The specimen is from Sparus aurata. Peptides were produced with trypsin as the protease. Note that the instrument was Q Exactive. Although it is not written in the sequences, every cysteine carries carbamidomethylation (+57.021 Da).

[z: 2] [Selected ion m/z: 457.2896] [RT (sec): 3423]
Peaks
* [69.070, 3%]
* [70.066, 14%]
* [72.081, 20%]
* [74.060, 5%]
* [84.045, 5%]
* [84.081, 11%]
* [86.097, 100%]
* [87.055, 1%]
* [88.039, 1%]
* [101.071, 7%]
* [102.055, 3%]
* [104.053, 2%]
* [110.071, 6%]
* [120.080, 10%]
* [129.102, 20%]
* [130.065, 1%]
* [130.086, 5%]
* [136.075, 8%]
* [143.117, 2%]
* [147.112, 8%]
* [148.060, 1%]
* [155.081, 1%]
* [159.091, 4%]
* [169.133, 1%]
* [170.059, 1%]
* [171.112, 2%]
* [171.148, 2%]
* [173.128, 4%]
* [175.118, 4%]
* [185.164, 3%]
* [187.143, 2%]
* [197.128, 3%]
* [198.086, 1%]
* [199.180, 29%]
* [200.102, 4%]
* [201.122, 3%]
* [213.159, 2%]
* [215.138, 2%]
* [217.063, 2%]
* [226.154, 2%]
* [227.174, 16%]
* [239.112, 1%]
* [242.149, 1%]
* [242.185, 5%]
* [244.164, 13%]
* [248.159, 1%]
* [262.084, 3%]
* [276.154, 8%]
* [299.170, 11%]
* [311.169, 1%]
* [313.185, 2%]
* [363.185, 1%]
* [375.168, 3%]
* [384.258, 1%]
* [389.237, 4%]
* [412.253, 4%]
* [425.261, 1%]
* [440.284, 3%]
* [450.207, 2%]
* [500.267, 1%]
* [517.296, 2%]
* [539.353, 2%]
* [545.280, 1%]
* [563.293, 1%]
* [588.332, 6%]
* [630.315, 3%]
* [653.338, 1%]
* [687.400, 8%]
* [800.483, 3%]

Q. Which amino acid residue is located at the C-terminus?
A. Glutamate, E.

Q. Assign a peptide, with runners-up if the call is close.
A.
1. ILVAQLKE: 99%

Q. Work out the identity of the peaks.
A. 72.081 [Imm-V] | 84.045 [Imm-E-H2O] | 84.081 [Imm-K-NH3] | 86.097 [Imm-L/I] | 101.071 [Imm-Q] | 102.055 [Imm-E] | 143.117 [internal VA-CO] | 148.060 [y1] | 171.112 [internal VA] | 185.164 [internal LV-CO] | 199.180 [a2] | 200.102 [internal AQ] | 213.159 [internal LV] | 227.174 [b2] | 242.149 [internal QL] | 242.185 [internal LK] | 276.154 [y2] | 299.170 [internal VAQ] | 313.185 [internal AQL] | 389.237 [y3] | 412.253 [internal LVAQ] | 500.267 [y4-NH3] | 517.296 [y4] | 588.332 [y5] | 687.400 [y6] | 800.483 [y7]

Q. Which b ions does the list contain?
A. b2.

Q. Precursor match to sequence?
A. The m/z should be 457.2895 in theory, so the error is +0.3 ppm.

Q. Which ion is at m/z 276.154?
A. At m/z 276.154 the ion is y2, which denotes the last 2 residues (KE), charge 1+.